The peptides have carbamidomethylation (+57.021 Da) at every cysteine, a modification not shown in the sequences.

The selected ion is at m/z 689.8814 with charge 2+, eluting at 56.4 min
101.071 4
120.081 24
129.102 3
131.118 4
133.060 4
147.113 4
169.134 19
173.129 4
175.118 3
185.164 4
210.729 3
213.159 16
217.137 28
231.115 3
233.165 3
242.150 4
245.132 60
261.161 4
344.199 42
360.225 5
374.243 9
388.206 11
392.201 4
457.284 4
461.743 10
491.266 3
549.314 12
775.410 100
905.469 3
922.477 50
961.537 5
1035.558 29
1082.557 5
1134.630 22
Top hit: LMVLFPEGGFLR
Certainty: very strong
Other candidates: none found
Intensity explained: 85%
Bonds covered: 6 of 11
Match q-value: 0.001
Stretches of unproven order: L1-M2, P6-E7, G8-L11
Ion assignments: 120.081 immonium F, 175.118 y1+, 185.164 VL-CO internal, 213.159 VL internal, 217.137 a2+, 231.115 MV internal, 233.165 LF-CO internal, 245.132 b2+, 261.161 LF internal, 344.199 b3+, 360.225 VLF internal, 388.206 y7++, 457.284 b4+, 461.743 y8++, 491.266 MVLF internal, 549.314 y5+, 775.410 y7+, 922.477 y8+, 1035.558 y9+, 1134.630 y10+

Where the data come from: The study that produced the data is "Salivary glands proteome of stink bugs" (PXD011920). The sample: material: salivary glands (mature females); extract: soluble protein, trypsin digest. Proteolysis: trypsin. Instrument of acquisition: Q Exactive Plus.